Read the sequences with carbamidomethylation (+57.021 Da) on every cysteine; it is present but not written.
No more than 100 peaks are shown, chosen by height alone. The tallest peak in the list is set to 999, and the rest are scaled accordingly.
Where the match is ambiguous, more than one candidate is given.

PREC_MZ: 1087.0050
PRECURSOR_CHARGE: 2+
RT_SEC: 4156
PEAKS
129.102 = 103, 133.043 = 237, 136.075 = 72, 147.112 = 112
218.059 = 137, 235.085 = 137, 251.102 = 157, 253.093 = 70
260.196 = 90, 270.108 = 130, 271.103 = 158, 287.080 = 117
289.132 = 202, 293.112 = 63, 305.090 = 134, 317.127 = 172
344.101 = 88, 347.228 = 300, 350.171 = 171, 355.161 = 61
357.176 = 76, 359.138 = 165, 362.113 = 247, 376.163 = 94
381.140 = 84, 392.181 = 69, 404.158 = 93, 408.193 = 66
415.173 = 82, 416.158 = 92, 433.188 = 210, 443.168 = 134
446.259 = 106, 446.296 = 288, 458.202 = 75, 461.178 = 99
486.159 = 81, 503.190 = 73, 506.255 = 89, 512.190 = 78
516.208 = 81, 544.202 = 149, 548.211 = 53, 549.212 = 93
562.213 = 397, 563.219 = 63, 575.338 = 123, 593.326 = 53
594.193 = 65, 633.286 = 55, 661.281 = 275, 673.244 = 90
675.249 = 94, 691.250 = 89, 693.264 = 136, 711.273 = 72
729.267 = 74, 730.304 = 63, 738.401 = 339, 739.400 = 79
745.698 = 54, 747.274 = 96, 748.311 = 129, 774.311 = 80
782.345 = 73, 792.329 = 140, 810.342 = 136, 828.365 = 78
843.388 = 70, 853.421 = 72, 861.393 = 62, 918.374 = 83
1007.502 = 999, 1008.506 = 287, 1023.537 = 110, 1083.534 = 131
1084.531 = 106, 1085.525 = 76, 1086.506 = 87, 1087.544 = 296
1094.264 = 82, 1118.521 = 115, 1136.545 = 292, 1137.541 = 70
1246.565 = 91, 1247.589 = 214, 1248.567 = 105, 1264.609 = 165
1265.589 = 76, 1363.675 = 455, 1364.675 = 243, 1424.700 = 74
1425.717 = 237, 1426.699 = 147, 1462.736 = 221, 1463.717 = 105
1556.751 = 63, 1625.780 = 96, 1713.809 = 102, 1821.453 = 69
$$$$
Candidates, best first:
* GSCGVSYVVQEPGDYEVSIK (almost certain)
Modifications: only the fixed ones | Elemental formula: C94H145N23O34S | Theoretical neutral mass: 2172.0045 Da | Precursor error: -4.2 ppm | From protein: Filamin-C (FLNC, Q14315) | Position in protein: 2367-2386 | Neutral mass: 2171.995 Da
Ion assignments: 129.102 [y1-H2O], 133.043 [imm(C(cam))], 136.075 [imm(Y)], 147.112 [y1], 218.059 [internal CG], 251.102 [internal SY], 260.196 [y2], 270.108 [internal PGD], 287.080 [b3-H2O], 293.112 [internal YE], 305.090 [b3], 317.127 [internal CGV], 344.101 [b4-H2O], 347.228 [y3], 350.171 [internal VSY], 355.161 [internal QEP], 357.176 [internal VQE], 362.113 [b4], 392.181 [internal YEV], 404.158 [internal SCGV], 433.188 [a5], 443.168 [b5-H2O], 446.296 [y4], 461.178 [b5], 548.211 [b6], 562.213 [internal PGDYE], 563.219 [internal PGDYE M+1], 575.338 [y5], 661.281 [internal PGDYEV], 693.264 [b7-H2O], 711.273 [b7], 738.401 [y6], 739.400 [y6 M+1], 782.345 [a8], 792.329 [b8-H2O], 810.342 [b8], 853.421 [y7], 1007.502 [y9], 1008.506 [y9 M+1], 1136.545 [y10], 1137.541 [y10 M+1], 1264.609 [y11], 1363.675 [y12], 1364.675 [y12 M+1], 1462.736 [y13]

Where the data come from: Sampled organism(s): Homo sapiens. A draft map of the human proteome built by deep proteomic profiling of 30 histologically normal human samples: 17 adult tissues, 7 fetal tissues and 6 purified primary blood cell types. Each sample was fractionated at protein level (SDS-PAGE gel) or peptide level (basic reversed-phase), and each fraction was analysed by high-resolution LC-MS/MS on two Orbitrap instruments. Fragmented using HCD.